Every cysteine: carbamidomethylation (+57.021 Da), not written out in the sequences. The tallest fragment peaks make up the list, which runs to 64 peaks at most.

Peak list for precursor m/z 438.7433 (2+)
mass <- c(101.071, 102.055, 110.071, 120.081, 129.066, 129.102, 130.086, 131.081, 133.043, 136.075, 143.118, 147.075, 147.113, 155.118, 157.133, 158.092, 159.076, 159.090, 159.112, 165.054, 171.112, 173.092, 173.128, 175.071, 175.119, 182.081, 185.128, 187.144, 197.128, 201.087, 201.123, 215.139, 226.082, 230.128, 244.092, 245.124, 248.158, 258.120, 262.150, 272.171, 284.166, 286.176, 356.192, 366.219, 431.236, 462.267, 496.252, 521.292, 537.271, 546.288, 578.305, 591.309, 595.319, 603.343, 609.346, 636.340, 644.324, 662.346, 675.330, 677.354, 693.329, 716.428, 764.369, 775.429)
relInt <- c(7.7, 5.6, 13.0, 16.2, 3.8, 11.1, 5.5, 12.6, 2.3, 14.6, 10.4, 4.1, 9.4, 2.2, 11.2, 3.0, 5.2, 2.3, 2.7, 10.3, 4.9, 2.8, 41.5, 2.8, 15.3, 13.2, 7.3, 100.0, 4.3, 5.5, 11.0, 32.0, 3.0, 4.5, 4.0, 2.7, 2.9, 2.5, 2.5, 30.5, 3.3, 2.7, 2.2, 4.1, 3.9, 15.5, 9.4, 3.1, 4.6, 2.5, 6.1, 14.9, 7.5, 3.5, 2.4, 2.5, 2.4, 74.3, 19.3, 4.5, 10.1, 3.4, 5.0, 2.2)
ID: TLAESLSR (0.99)
Modified residues: none
Backbone bonds with an ion: 6 of 7
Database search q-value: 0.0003
Measured neutral mass: 875.472 Da
Assignments: immonium E 102.06, internal LA-28 157.13, y1-17 158.09, internal AE-28 173.09, internal SL-28 173.13, y1 175.12, internal LA 185.13, a2 187.14, b2-18 197.13, internal AE 201.09, internal SL 201.12, b2 215.14, y2-17 245.12, y2 262.15, b3 286.18, y4 462.27, y5 591.31, y6 662.35, y7 775.43

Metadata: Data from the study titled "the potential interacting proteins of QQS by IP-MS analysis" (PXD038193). Origin (species): Arabidopsis thaliana. Sample conditions: material: anthers; time: flower stage 12-15; genotype: QQS overexpression (35S:QQS-Flag); extract: anti-FLAG immunoprecipitation. The sample was digested using trypsin. Which instrument and fragmentation? LTQ and HCD.